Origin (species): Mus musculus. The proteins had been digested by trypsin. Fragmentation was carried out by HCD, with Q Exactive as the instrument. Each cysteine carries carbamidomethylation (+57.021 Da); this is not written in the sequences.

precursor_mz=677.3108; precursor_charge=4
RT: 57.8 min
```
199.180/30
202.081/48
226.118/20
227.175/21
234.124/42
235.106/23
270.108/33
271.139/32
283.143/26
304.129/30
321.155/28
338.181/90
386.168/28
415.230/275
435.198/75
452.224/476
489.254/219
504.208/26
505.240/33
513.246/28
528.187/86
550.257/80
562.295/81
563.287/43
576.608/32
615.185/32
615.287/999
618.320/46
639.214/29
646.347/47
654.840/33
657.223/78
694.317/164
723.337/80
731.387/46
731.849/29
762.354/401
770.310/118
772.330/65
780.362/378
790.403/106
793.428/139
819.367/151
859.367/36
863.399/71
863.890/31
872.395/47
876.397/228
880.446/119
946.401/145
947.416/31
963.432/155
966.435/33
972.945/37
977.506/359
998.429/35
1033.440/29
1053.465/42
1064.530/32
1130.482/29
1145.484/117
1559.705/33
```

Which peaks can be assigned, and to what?
338.181	y2
452.224	y3
615.287	y4
762.354	y5
876.397	y6
963.432	y7
415.230	b3
562.295	b4
790.403	b6
1559.705	b12
780.362	b12²⁺
872.395	b14²⁺
972.945	b16²⁺
321.155	y2-NH3
435.198	y3-NH3
859.367	y6-NH3
946.401	y7-NH3
1033.440	y8-NH3
1130.482	y9-NH3
863.399	b14-H2O²⁺
863.890	b14-NH3²⁺
199.180	IL-CO internal
202.081	SN internal
227.175	IL internal
386.168	PSSN internal
505.240	K[+114.0429]FD internal
528.187	HQM[+15.9949]D internal
618.320	K[+114.0429]FDI internal

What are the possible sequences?
TAK[+114.0429]FDILEHQM[+15.9949]DPSSNFYNYR
ID confidence: 0.99